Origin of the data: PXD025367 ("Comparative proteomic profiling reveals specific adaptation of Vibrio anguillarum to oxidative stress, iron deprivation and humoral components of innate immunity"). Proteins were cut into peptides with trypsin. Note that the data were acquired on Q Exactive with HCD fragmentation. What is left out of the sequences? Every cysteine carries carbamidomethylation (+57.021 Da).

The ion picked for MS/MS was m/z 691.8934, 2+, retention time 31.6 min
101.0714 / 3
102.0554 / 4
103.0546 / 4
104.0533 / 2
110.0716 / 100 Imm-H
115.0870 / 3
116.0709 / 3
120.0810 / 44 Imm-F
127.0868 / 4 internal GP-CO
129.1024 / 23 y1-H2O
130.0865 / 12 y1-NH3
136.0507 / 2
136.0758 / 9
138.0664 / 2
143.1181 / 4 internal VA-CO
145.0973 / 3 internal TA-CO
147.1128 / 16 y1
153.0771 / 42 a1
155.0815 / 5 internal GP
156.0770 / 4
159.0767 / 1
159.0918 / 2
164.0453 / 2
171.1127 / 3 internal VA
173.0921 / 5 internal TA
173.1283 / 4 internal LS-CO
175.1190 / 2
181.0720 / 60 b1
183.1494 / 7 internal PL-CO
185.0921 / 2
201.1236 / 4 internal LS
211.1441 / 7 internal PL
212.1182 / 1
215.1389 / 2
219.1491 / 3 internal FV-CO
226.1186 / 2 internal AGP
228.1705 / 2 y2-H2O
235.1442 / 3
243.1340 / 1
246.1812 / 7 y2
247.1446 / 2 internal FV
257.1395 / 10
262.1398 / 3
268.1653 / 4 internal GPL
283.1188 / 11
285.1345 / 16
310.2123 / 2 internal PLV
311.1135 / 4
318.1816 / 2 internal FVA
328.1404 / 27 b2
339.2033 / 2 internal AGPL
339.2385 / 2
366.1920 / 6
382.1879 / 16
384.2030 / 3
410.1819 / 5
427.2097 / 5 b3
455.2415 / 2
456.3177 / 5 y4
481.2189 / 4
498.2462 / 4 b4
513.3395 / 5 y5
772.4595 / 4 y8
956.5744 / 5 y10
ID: [Carbamyl]-HFVALSTAGPLVK (highly likely)
Modifications: carbamylation on the N-terminus
Theoretical neutral mass: 1381.7718 Da
Precursor mass error: +0.3 ppm
Matched intensity: 76%
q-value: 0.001
Order not fixed by the main ion series: S6-A8, P10-L11